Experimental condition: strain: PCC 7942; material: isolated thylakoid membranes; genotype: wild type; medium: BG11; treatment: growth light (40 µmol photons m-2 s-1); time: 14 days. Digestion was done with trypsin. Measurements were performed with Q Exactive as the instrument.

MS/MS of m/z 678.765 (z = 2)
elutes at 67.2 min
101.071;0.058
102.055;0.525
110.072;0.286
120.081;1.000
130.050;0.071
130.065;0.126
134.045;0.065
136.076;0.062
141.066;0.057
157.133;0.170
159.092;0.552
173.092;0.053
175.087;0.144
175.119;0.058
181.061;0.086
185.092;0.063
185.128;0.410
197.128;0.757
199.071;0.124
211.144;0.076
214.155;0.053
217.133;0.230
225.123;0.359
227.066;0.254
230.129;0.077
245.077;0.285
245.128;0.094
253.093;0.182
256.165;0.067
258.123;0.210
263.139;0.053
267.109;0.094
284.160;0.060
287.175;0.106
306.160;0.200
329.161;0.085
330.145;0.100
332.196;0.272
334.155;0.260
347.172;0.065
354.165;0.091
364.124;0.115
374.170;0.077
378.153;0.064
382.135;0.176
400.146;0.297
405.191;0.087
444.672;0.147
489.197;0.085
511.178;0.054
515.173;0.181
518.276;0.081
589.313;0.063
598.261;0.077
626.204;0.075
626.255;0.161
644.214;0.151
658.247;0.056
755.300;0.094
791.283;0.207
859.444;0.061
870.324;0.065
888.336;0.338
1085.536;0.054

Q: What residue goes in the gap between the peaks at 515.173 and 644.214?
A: A gap of 129.041 fits glutamate (E), residue mass 129.043.

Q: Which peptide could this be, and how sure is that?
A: (pyro)-QLEDPFEDHED [0.99]

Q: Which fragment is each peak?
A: 101.071 is Q immonium; 102.055 is E immonium; 110.072 is H immonium; 120.081 is F immonium; 134.045 is y1+; 197.128 is a2+; 217.133 is int PF-CO; 225.123 is b2+; 245.077 is y2-H2O+; 245.128 is int PF; 253.093 is int DH; 267.109 is int HE; 354.165 is b3+; 374.170 is int PFE; 382.135 is y3-H2O+; 400.146 is y3+; 444.672 is y7++; 489.197 is int EDPF; 511.178 is int EDHE; 515.173 is y4+; 626.204 is y5-H2O+; 626.255 is int PFEDH; 644.214 is y5+; 755.300 is int PFEDHE; 791.283 is y6+; 870.324 is y7-H2O+; 888.336 is y7+

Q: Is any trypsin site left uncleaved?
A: Missed sites: 0.